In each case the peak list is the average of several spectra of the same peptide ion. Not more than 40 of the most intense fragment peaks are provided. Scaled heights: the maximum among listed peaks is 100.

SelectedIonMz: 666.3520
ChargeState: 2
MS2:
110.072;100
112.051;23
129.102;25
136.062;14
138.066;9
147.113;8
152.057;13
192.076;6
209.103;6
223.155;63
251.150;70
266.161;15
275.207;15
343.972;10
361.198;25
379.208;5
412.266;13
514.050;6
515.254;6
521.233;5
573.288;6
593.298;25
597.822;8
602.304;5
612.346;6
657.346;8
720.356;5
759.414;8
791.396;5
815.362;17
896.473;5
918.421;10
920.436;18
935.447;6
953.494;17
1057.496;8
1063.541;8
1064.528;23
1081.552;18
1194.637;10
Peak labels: 110.072 is Imm-H, 251.150 is b2+, 223.155 is a2+, 361.198 is b3-H2O+, 129.102 is y1-H2O+, 593.298 is b10++, 1064.528 is y9-NH3+, 920.436 is b8+, 1081.552 is y9+, 953.494 is y8+, 266.161 is int. HK, 275.207 is y2+, 412.266 is y3+, 1194.637 is y10+, 597.822 is y10++, 147.113 is y1+, 1057.496 is b9+, 1063.541 is y9-H2O+, 657.346 is precursor-H2O++, 759.414 is y6+, 612.346 is y5+, 573.288 is b5+, 720.356 is b6+, 896.473 is y7+, 791.396 is b7+, 379.208 is b3+
Potential peptides:
* HLQGHFAEHKK [99%]
Chemical formula: C60H90N20O15
Backbone bonds with an ion: 10 of 10
Protein match: Small ribosomal subunit protein uS15 (rpsO, P0ADZ4)
Position in protein: 38-48
Taxon: Escherichia coli

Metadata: The biological material was derived from Escherichia coli. These are HCD spectra.